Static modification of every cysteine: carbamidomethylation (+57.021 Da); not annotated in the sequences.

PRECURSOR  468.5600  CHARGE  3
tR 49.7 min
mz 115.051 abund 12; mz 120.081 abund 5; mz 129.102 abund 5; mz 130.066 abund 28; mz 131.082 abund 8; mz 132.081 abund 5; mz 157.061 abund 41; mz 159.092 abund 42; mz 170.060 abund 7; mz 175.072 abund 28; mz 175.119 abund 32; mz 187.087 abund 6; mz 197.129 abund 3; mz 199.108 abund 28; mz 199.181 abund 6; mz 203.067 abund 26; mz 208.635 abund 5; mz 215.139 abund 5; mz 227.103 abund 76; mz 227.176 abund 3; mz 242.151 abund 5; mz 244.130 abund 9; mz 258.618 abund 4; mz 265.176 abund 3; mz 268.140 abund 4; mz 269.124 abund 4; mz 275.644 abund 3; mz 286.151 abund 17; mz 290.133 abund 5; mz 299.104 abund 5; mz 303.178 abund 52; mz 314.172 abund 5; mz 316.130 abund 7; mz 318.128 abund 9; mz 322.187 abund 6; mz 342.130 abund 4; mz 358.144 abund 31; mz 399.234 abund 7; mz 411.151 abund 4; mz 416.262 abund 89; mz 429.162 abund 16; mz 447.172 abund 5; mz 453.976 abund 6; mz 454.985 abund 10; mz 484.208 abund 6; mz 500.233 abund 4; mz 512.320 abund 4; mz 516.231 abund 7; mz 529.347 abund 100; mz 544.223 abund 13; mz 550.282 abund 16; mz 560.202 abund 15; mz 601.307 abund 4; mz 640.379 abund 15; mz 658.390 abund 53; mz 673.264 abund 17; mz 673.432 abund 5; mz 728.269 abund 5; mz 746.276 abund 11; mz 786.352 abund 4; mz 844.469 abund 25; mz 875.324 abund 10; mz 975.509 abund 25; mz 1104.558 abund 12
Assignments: 175.119 -> y1 +R, 303.178 -> y2 +Q, 416.262 -> y3 +L, 208.635 -> y3^2, 529.347 -> y4 +L, 265.176 -> y4^2, 658.390 -> y5 +E, 844.469 -> y6 +W, 975.509 -> y7 +M, 1104.558 -> y8 +E, 601.307 -> y9^2 +P, 203.067 -> b2 +SD, 429.162 -> b4 +PE, 560.202 -> b5 +M, 746.276 -> b6 +W, 875.324 -> b7 +E, 286.151 -> y2-NH3, 399.234 -> y3-NH3, 512.320 -> y4-NH3, 640.379 -> y5-H2O, 411.151 -> b4-H2O, 728.269 -> b6-H2O, 175.072 -> a2, 199.108 -> int(PE-CO), 199.181 -> int(LL-CO), 227.103 -> int(PE), 227.176 -> int(LL), 242.151 -> int(LQ), 290.133 -> int(MW-CO), 316.130 -> int(WE), 318.128 -> int(MW), 342.130 -> int(DPE), 358.144 -> int(PEM), 447.172 -> int(EMW), 544.223 -> int(PEMW), 673.264 -> int(PEMWE), 786.352 -> int(PEMWEL), 159.092 -> immonium W
Best candidate: SDPEMWELLQR
Assignment confidence: confident
Calculated mass: 1402.6551 Da; Error: +2.2 ppm; Intensity explained: 79%; Backbone bonds with an ion: 9 of 10; From protein: Serine hydroxymethyltransferase, mitochondrial (SHMT2, P34897); Position in protein: 52-62; Taxon: Homo sapiens

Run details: Sample origin: Homo sapiens. Ion dissociation was performed by HCD.